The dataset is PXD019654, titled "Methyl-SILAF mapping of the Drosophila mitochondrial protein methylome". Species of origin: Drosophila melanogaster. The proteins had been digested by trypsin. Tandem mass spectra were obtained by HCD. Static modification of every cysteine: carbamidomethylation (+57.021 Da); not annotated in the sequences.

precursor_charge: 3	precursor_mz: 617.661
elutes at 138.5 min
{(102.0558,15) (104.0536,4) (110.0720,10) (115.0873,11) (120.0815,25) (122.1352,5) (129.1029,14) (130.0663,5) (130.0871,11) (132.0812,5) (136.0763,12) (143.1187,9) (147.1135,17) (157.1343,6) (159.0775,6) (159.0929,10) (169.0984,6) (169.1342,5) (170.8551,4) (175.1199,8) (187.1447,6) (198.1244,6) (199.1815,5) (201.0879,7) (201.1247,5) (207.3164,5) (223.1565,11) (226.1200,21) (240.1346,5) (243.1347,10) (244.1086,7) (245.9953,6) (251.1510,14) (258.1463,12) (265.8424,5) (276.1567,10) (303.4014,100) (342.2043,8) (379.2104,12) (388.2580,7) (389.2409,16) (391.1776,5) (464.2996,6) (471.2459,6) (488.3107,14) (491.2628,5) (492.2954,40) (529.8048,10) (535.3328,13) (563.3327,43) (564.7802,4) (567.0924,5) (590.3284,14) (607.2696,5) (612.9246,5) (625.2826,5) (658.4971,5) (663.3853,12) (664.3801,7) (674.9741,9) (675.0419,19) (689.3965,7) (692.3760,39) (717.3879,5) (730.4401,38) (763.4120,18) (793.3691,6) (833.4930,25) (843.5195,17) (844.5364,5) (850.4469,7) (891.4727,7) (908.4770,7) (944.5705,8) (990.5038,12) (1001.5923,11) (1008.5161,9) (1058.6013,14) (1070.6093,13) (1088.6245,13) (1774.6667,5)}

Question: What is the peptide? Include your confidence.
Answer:
#1 WGFFSPAPQGIQFLQK | almost certain

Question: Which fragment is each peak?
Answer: {"120.0815": "F immonium", "129.1029": "y1-H2O", "130.0871": "y1-NH3", "147.1135": "y1", "159.0929": "W immonium", "244.1086": "b2", "258.1463": "y2-NH3", "388.2580": "y3", "391.1776": "b3", "529.8048": "y9++", "535.3328": "y4", "607.2696": "b5-H2O", "625.2826": "b5", "663.3853": "y5", "793.3691": "b7", "833.4930": "y7", "1058.6013": "y9"}
Likely co-fragmented peptide: HLGAIAEASGTLLEVLEK/3 at m/z 617.68, with b2 251.1510, y2 276.1567, b4 379.2104, y3 389.2409, y4 488.3107, b5 492.2954, b6 563.3327, b7 692.3760, y6 730.4401, b8 763.4120, y7 843.5195, b9 850.4469, y8 944.5705, y9 1001.5923, b11 1008.5161, y10 1088.6245